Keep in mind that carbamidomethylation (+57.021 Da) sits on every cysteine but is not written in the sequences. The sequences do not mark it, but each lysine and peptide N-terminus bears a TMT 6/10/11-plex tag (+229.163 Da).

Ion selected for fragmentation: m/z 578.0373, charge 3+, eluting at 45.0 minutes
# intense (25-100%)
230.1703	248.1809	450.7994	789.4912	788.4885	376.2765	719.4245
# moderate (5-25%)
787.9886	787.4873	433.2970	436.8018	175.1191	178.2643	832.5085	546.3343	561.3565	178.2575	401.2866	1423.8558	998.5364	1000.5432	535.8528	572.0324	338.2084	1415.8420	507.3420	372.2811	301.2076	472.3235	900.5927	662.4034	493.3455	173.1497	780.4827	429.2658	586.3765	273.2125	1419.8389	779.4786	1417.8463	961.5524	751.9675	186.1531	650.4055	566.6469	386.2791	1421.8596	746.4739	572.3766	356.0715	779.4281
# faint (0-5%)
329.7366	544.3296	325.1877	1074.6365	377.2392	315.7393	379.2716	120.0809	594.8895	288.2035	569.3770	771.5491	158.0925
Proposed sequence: AKLELGTQGK, high, 99%
Modifications: only the fixed ones
Calculated monoisotopic mass: 1731.0863 Da
Error: +2.2 ppm
Matched intensity: 42%
Observed mass: 1731.090 Da
Stretches of unproven order: none
Peaks accounted for: {"230.17": "intact tag", "273.21": "a_1", "301.21": "b_1", "329.74": "b_2++", "376.28": "y_1", "386.28": "b_3++", "433.30": "y_2", "450.80": "b_4++", "507.34": "b_5++", "535.85": "b_6++", "544.33": "y_3-NH3", "561.36": "y_3", "572.03": "prec-H2O+++", "586.38": "b_7++", "650.41": "b_8++", "662.40": "y_4", "719.42": "y_5", "771.55": "b_3", "832.51": "y_6", "900.59": "b_4", "961.55": "y_7", "1074.64": "y_8"}

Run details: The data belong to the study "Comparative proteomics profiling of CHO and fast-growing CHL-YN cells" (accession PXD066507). Sampled organism(s): Cricetulus griseus. Experimental condition: tmt channels: CHO-K1-IgG cells, CHL-YN-IgG cells, lung tissue (triplicates); fraction: 24. Proteins were subjected to digestion with trypsin. Data were collected with HCD fragmentation on Orbitrap Fusion Lumos.